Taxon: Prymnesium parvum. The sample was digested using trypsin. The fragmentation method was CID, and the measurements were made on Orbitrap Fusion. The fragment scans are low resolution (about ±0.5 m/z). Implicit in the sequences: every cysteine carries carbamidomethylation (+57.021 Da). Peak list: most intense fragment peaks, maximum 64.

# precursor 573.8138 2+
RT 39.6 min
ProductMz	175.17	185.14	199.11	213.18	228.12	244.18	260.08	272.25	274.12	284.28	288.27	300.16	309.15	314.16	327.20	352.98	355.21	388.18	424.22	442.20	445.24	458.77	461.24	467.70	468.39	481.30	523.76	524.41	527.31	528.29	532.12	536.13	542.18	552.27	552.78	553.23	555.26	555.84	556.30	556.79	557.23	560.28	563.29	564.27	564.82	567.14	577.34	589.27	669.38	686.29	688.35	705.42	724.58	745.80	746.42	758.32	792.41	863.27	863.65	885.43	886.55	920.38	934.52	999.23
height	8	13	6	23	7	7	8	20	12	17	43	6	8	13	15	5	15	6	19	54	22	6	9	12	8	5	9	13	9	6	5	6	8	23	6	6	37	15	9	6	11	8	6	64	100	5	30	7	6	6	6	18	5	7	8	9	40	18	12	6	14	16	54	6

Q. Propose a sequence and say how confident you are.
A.
- VLAASQPYAAR - almost certain

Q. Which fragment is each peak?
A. 175.17 [y1]; 185.14 [a2]; 213.18 [b2]; 228.12 [y2-H2O]; 284.28 [b3]; 300.16 [y3-NH3]; 327.20 [a4]; 355.21 [b4]; 424.22 [b5-H2O]; 442.20 [b5]; 458.77 [y9-H2O++]; 467.70 [y9++]; 524.41 [y10++]; 552.27 [b6-H2O]; 560.28 [y5-NH3]; 564.82 [p-H2O++]; 577.34 [y5]; 688.35 [y6-NH3]; 705.42 [y6]; 792.41 [y7]; 934.52 [y9]

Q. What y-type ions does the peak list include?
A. y1, y5, y6, y7, y9 and y10.